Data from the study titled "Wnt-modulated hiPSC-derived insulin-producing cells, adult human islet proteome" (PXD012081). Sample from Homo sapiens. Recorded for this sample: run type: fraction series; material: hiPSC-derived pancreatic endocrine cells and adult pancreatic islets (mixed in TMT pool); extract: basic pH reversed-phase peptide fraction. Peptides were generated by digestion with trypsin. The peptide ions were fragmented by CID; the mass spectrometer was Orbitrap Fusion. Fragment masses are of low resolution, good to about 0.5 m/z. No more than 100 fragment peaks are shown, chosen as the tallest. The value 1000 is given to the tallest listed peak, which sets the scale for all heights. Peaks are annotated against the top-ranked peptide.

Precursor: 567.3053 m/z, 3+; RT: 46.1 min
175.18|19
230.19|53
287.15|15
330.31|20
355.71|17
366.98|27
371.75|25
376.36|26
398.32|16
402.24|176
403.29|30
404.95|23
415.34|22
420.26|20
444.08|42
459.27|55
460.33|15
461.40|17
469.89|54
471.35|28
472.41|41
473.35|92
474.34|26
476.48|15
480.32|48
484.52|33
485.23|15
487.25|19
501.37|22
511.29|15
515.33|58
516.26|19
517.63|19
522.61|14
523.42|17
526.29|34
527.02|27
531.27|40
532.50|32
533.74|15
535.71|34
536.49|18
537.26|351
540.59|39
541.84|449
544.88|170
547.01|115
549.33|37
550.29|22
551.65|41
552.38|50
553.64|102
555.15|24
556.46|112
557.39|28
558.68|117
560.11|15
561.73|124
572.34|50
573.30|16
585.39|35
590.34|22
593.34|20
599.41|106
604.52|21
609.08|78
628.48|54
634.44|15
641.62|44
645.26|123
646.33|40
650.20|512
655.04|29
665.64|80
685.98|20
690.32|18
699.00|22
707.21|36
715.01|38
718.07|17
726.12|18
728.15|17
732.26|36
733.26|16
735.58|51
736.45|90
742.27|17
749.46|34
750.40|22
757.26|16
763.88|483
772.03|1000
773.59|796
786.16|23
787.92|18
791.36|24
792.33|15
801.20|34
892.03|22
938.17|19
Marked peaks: 645.26 [y3+ +LK[TMT6plex]R], 650.20 [y8++], 402.24 [b2+ +[TMT6plex]-GD], 459.27 [b3+ +G], 572.34 [b4+ +L], 732.26 [b5+ +C[Carbamidomethyl]], 763.88 [b9++], 561.73 [precursor-H2O+++], 403.29 [b2+ isotope], 460.33 [b3+ isotope], 573.30 [b4+ isotope], 646.33 [y3+ isotope], 733.26 [b5+ isotope]
Suggested sequence: [TMT6plex]-GDGLC[Carbamidomethyl]C[Carbamidomethyl]YLK[TMT6plex]R, confident
Chemical formula: C67[13C]8H124N18[15N]2O20S2; Backbone bonds with an ion: 6 of 9; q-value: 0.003; Order not fixed by the main ion series: G1-D2, C6-Y7, L8-K9